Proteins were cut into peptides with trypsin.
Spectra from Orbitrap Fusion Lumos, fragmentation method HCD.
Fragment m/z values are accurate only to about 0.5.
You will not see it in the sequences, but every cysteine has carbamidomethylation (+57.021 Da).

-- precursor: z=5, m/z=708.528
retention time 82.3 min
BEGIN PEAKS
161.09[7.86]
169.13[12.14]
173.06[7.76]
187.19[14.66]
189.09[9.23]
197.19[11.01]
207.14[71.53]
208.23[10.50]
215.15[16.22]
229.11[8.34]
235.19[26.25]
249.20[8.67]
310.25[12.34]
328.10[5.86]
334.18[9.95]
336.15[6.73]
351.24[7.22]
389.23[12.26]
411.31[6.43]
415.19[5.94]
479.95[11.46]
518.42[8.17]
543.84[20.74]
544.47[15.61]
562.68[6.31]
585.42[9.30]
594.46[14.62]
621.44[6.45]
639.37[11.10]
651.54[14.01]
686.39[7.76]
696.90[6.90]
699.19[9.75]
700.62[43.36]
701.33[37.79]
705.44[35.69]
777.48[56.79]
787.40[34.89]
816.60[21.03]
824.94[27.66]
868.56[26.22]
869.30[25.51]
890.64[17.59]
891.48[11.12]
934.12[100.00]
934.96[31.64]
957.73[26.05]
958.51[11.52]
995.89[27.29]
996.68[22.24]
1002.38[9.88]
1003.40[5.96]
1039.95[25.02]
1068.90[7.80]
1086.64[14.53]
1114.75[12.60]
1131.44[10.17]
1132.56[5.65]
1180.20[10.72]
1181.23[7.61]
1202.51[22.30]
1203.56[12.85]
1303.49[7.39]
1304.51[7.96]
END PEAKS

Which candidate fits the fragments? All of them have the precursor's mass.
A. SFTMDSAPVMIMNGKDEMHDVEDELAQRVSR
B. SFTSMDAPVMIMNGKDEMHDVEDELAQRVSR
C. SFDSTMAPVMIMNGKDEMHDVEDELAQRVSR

B, sequence SFTSMDAPVMIMNGKDEMHDVEDELAQRVSR. Per candidate, the matched b and y ions number 21 for A, 23 for B and 19 for C.

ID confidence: confident
Peak identities:
- 415.19: y7^2
- 479.95: y8^2
- 1202.51: y10
- 651.54: y11^2
- 777.48: y13^2
- 686.39: y17^3
- 1114.75: y19^2
- 1180.20: y20^2
- 787.40: y20^3
- 824.94: y21^3
- 868.56: y22^3
- 934.12: y24^3
- 957.73: y25^3
- 995.89: y26^3
- 235.19: b2
- 336.15: b3
- 207.14: a2
- 1203.56: y10+i